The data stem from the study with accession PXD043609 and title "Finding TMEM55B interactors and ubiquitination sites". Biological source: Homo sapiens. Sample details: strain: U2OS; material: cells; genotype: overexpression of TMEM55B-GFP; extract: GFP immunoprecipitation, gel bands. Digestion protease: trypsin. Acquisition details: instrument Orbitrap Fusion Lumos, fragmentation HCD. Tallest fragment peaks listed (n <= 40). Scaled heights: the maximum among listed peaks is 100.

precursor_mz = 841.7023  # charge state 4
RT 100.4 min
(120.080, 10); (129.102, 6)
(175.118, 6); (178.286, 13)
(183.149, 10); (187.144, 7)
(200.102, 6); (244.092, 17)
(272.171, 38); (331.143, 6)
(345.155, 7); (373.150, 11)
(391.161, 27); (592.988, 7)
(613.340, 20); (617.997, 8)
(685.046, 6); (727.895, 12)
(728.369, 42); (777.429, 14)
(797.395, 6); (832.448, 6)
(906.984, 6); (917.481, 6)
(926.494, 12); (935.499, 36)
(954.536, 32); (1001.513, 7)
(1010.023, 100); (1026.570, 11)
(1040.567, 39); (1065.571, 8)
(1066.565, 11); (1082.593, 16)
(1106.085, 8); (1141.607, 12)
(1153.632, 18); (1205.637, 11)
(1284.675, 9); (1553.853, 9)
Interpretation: TIDEKEELRNILVGTTGPIMAQLLDNNLPR
Probability: 90%
Molecular formula: C145H247N41O48S
Calculated mass: 3362.7868 Da
Precursor error: -2.0 ppm
Backbone bonds with an ion: 12 of 29
Source protein: Ubiquitin-associated protein 1 (UBAP1, Q9NZ09)
Protein positions: 173-202
Species: Homo sapiens
Explained peaks: 728.369 y6 | 1040.567 b19++ | 272.171 y2 | 935.499 b17++ | 954.536 y8 | 613.340 y5 | 1153.632 y10 | 1082.593 y9 | 777.429 b13++ | 1141.607 b21++ | 727.895 b12++ | 1205.637 b22++ | 1066.565 y9-NH3 M+1 | 1553.853 b13 | 1284.675 y11 | 1065.571 y9-NH3 | 1106.085 b20++ | 187.144 a2 | 906.984 b16++ | 175.118 y1 | 331.143 MAQ internal | 200.102 AQ internal